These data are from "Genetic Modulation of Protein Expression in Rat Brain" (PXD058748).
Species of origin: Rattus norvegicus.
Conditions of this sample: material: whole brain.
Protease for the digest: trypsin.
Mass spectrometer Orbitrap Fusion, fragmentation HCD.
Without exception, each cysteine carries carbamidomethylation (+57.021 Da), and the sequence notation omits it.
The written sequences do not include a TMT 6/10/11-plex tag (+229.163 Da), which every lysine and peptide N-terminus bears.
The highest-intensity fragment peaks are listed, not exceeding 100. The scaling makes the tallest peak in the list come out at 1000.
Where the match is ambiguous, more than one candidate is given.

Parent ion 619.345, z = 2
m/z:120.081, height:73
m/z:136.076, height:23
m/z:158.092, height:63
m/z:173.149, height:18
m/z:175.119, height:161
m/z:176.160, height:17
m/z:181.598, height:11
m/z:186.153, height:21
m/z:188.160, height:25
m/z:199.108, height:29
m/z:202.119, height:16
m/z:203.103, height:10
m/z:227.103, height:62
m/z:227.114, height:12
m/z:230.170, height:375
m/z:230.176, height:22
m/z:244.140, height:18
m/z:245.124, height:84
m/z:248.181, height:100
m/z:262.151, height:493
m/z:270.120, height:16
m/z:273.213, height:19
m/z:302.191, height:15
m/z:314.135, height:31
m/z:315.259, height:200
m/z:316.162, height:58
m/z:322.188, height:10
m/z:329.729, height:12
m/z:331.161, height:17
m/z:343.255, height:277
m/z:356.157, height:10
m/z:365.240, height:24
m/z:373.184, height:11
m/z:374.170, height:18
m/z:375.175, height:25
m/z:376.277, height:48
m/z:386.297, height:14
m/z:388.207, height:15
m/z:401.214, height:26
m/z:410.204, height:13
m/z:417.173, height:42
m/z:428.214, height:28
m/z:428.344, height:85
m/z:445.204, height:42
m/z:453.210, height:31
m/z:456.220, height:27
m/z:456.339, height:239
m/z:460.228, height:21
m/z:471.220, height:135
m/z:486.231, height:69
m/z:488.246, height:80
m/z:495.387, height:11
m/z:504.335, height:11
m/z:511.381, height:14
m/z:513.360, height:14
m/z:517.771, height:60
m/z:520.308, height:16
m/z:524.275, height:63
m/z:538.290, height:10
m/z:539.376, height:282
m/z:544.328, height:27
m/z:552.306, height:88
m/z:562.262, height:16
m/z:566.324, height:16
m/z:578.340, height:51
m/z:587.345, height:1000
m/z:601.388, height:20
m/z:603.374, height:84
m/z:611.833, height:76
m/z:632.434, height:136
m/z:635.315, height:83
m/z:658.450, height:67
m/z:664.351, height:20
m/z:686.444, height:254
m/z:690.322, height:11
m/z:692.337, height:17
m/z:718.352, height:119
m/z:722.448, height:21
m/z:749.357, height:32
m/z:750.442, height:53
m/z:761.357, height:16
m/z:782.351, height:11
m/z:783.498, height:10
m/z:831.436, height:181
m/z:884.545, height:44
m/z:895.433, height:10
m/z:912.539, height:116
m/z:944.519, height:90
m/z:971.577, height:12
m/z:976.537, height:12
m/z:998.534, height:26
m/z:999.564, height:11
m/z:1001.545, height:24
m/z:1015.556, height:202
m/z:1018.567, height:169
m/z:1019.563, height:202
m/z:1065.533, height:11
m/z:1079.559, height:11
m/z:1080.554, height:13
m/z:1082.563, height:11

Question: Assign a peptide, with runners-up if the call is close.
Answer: LLM(ox)FPESR
Confidence: secure
Not ruled out: none

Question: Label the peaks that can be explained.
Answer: 175.119 = y1; 262.151 = y2; 488.246 = y4; 635.315 = y5; 782.351 = y6; 895.433 = y7; 343.255 = b1; 456.339 = b2; 603.374 = b3; 750.442 = b4; 976.537 = b6; 158.092 = y1-NH3; 244.140 = y2-H2O; 245.124 = y2-NH3; 373.184 = y3-H2O; 374.170 = y3-NH3; 471.220 = y4-NH3; 718.352 = y6-CH4SO; 831.436 = y7-CH4SO; 539.376 = b3-CH4SO; 686.444 = b4-CH4SO; 783.498 = b5-CH4SO; 912.539 = b6-CH4SO; 315.259 = a1; 428.344 = a2; 722.448 = a4; 587.345 = prec-CH4SO(2+); 314.135 = int PES; 120.081 = Imm-F; 230.170 = whole tag